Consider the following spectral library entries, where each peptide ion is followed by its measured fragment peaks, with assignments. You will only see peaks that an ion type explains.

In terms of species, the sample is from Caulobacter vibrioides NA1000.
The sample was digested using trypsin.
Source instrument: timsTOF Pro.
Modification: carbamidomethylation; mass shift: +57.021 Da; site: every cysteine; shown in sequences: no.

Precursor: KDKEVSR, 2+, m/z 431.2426
262.150 38 y2
618.360 100 y5
733.385 36 y6
Certainty: fairly confident

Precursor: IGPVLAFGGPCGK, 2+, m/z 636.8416
254.149 11 int(GPV)
268.166 8 b3
310.214 10 int(PVL)
339.237 26 a4
364.159 4 y3
367.234 25 b4
381.251 8 int(PVLA)
452.324 8 a5
461.217 13 y4
480.318 12 b5
518.238 23 y5
523.360 7 a6
551.359 14 b6
575.259 61 y6
585.334 5 int(PVLAFG)
698.429 7 b7
722.325 71 y7
793.364 100 y8
906.447 66 y9
1102.570 79 y11
1159.597 21 y12
1272.675 21 prec
Certainty: confident